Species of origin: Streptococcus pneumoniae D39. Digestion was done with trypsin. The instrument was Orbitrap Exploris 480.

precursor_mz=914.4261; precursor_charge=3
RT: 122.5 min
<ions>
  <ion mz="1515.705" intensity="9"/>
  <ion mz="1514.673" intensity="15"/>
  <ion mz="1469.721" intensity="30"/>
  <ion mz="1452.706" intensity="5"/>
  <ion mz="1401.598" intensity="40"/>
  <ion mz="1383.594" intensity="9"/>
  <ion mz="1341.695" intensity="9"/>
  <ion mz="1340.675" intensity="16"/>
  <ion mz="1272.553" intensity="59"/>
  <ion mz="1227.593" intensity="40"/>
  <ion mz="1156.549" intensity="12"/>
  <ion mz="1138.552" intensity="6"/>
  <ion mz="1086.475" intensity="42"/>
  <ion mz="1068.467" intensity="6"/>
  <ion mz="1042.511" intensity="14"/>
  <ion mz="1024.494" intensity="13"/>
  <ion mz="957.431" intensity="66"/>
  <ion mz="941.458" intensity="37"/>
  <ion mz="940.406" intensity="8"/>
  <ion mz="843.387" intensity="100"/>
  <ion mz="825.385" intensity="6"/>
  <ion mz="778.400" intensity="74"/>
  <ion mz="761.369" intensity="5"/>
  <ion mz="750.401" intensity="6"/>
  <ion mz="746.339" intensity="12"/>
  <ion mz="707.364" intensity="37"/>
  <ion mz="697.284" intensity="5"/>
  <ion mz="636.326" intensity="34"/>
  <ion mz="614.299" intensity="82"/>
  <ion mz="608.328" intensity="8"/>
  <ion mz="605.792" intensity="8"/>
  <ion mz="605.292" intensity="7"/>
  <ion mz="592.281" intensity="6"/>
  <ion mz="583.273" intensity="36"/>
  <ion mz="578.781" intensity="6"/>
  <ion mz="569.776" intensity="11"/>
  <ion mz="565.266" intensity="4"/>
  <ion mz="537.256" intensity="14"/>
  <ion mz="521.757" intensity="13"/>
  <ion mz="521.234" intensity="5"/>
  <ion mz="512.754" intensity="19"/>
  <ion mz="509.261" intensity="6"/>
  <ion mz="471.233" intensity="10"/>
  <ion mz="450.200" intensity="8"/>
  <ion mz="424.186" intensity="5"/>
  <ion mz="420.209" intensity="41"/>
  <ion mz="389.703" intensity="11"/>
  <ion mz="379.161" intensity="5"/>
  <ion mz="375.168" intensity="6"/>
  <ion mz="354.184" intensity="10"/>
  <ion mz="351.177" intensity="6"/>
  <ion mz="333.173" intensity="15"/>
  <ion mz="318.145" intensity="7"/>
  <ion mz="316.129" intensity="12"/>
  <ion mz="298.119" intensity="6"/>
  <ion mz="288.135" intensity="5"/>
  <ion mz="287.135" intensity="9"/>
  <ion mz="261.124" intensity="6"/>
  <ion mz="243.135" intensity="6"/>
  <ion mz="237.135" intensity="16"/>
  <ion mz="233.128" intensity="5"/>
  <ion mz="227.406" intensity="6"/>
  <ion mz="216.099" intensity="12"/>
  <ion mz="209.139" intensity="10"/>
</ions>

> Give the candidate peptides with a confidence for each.
HVNWVAAYTNALEWENPYYSGEK
Chance of being right: 99%
Next best: n/a

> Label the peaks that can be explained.
209.14  a2
216.10  internal-TN
233.13  internal-PY-CO
237.14  b2
243.14  internal-LE
261.12  internal-PY
287.14  internal-TNA
288.14  internal-EW-CO
298.12  internal-EW-H2O
316.13  internal-EW
333.17  y3
351.18  b3
354.18  b6++
375.17  internal-NPY
379.16  internal-YTN
389.70  b7++
420.21  y4
424.19  internal-PYY
450.20  internal-AYTN
471.23  b8++
509.26  a4
512.75  b9-H2O++
521.76  b9++
537.26  b4
565.27  y5-H2O
569.78  b10-H2O++
578.78  b10++
583.27  y5
605.29  b11-H2O++
605.79  b11-NH3++
608.33  a5
614.30  b11++
636.33  b5
697.28  internal-PYYSGE
707.36  b6
746.34  y6
750.40  a7
761.37  b7-NH3
778.40  b7
825.39  y7-H2O
843.39  y7
940.41  y8-NH3
941.46  b8
957.43  y8
1024.49  b9-H2O
1042.51  b9
1068.47  y9-H2O
1086.48  y9
1138.55  b10-H2O
1156.55  b10
1227.59  b11
1272.55  y10
1340.68  b12
1383.59  y11-H2O
1401.60  y11
1469.72  b13
1514.67  y12

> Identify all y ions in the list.
y3, y4, y5, y6, y7, y8, y9, y10, y11 and y12.

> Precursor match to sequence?
Calc. m/z 914.4259, error +0.3 ppm.